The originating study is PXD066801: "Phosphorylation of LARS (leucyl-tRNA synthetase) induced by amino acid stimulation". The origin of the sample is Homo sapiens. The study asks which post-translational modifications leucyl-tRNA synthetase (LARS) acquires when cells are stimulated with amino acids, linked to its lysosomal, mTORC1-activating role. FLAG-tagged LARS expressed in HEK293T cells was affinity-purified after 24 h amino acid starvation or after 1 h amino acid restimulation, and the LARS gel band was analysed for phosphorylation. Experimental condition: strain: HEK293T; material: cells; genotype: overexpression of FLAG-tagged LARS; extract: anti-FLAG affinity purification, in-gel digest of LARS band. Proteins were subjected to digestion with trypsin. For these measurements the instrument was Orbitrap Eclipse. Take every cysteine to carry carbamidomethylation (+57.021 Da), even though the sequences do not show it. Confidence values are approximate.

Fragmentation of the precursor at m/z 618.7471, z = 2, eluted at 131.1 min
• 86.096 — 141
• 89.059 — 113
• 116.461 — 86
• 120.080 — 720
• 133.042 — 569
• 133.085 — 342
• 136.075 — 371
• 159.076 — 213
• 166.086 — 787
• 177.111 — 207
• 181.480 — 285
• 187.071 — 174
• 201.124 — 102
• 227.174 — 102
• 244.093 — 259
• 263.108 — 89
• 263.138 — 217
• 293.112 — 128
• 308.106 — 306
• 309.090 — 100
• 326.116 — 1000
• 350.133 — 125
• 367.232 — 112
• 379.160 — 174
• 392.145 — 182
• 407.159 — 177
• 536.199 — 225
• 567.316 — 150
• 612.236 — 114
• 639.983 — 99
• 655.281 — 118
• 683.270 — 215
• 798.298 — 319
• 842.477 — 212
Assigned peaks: y1+ at 166.086 | y2+ at 326.116 | b2+ at 187.071 | b3+ at 244.093 | b4+ at 407.159 | b5+ at 536.199 | b6+ at 683.270 | b7+ at 798.298 | y2-H2O+ at 308.106 | a2+ at 159.076 | a4+ at 379.160 | int YE at 293.112 | int GYE at 350.133 | int EFD at 392.145 | imm(L/I) at 86.096 | imm(F) at 120.080 | imm(C(cam)) at 133.042 | imm(Y) at 136.075
Candidates: {"DAGYEFDICF": "99%"}
Mods: only the fixed ones
Theoretical neutral mass: 1235.4805 Da
Share of listed intensity explained: 71%
Protein: Phosphoglycerate mutase 1 (PGAM1, P18669)
Position in protein: 47-56
Precursor neutral mass: 1235.480 Da
Termini: one end was not made by the enzyme